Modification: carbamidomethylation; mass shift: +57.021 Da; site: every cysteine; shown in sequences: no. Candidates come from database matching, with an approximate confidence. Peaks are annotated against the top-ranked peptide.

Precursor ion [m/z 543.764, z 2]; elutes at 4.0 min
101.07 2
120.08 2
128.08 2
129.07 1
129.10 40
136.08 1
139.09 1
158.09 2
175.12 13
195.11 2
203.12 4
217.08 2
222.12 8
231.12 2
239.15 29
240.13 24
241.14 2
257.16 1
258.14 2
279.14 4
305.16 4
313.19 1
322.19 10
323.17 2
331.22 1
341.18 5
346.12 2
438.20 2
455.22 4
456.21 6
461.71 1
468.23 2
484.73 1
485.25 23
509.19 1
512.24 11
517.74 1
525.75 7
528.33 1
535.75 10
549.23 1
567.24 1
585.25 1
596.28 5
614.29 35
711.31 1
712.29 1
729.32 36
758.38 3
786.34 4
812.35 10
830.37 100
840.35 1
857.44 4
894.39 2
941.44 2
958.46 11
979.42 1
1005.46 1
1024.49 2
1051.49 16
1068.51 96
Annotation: 101.07 = a1 | 120.08 = immonium F | 136.08 = immonium Y | 158.09 = y1-NH3 | 175.12 = y1 | 217.08 = internal TD | 239.15 = b2-H2O | 240.13 = b2-NH3 | 241.14 = b2-NH3 M+1 | 257.16 = b2 | 305.16 = y2-NH3 | 322.19 = y2 | 341.18 = b3-NH3 | 346.12 = internal TDE | 455.22 = b4-H2O | 456.21 = b4-NH3 | 468.23 = y3-NH3 | 485.25 = y3 | 509.19 = internal TDEY | 585.25 = b5-NH3 | 596.28 = y4-H2O | 614.29 = y4 | 711.31 = y5-H2O | 712.29 = y5-NH3 | 729.32 = y5 | 812.35 = y6-H2O | 830.37 = y6 | 941.44 = y7-NH3 | 958.46 = y7
ID: QKTDEYFR
Confidence: confident, 99%
Theoretical neutral mass: 1085.5142 Da; Explained intensity: 59%; Bond coverage: 7 of 7; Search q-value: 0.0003; Residues the ladder does not order: none

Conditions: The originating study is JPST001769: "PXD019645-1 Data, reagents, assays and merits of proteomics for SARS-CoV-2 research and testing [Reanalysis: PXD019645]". The digestion used trypsin. These spectra were measured on Orbitrap Fusion Lumos.